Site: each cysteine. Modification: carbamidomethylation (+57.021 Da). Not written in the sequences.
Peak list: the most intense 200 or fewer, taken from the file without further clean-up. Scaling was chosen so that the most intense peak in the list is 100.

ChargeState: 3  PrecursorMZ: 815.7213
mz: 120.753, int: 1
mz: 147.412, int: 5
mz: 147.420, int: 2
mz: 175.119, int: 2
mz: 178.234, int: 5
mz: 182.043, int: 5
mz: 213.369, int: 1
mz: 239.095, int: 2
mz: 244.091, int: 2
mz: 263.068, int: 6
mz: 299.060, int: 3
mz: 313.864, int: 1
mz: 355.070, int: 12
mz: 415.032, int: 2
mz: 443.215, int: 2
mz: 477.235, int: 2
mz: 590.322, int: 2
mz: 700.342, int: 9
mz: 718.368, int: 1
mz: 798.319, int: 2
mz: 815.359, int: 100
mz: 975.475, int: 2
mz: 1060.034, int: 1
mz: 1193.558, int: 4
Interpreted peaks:
175.119 → y1
477.235 → y4
590.322 → y5
718.368 → y6
975.475 → y8
1193.558 → y10
263.068 → b2
Leading candidate: DM(+15.99)IEQQQHLLAM(+15.99)EQQIQSSR [0.90]
Modifications: oxidation on M2 and oxidation on M12; Monoisotopic mass: 2444.1424 Da; Error: -0.1 ppm; Intensity explained: 11%; Cleavages seen: 7 of 19; Source protein: Uncharacterized protein LOC113505135 (LOC113505135, A0A7E5WSA1); Precursor neutral mass: 2444.142 Da; Order not shown by the fragments: D1-M2, I3-L10, A11-M12, E13-Q14, Q17-S19

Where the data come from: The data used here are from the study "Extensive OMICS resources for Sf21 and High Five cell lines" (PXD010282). Organisms in this study: Spodoptera frugiperda and Trichoplusia ni. Digested with trypsin. Charge deconvolution was applied to those fragments whose charge was readable.